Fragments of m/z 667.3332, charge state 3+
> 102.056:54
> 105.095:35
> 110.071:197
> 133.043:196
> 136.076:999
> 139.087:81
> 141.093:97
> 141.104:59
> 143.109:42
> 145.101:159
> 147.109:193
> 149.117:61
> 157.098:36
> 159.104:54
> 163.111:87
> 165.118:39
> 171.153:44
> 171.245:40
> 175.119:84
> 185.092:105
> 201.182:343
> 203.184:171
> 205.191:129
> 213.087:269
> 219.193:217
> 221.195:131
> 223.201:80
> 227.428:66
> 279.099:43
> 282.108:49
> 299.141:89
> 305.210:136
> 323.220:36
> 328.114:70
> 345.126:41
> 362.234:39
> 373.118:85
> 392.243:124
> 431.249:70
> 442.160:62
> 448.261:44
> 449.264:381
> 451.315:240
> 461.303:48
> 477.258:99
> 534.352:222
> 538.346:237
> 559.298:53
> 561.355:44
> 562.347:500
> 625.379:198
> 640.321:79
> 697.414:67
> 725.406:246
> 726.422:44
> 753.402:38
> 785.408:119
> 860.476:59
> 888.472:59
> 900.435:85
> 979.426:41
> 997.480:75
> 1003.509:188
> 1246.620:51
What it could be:
  (itraq8)-SGIYYDPDC(cam)SSK(itraq8) (prob. 99%)
Modifications: an iTRAQ 8-plex tag on the N-terminus, carbamidomethylation on C9 and an iTRAQ 8-plex tag on K12
Monoisotopic mass: 1998.9818 Da
Precursor mass error: -2.0 ppm
Matched intensity: 57%
Backbone bonds with an ion: 11 of 11
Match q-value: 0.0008
Observed mass: 1998.978 Da
Interpreted peaks:
| m/z | ion |
|---|---|
| 136.076 | imm Y |
| 562.347 | b3 |
| 449.264 | b2 |
| 213.087 | internal-DP |
| 725.406 | b4 |
| 451.315 | y1 |
| 538.346 | y2 |
| 534.352 | a3 |
| 625.379 | y3 |
| 133.043 | imm C(cam) |
| 305.210 | tag ion |
| 392.243 | b1 |
| 785.408 | y4 |
| 185.092 | internal-DP-CO |
| 900.435 | y5 |
| 373.118 | internal-PDC(cam) |
| 997.480 | y6 |
| 431.249 | b2-H2O |
| 328.114 | internal-DPD |
| 697.414 | a4 |
| 442.160 | internal-YYD |
| 860.476 | a5 |
| 888.472 | b5 |

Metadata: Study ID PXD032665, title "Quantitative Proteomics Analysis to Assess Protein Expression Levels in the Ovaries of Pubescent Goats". organism=Capra hircus. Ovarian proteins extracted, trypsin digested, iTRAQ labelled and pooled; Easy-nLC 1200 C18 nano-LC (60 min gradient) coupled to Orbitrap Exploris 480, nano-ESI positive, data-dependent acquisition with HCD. Sample conditions: strain: Anhui white goat; material: ovary; itraq mix: prepubertal and pubertal ovaries. Protease: trypsin.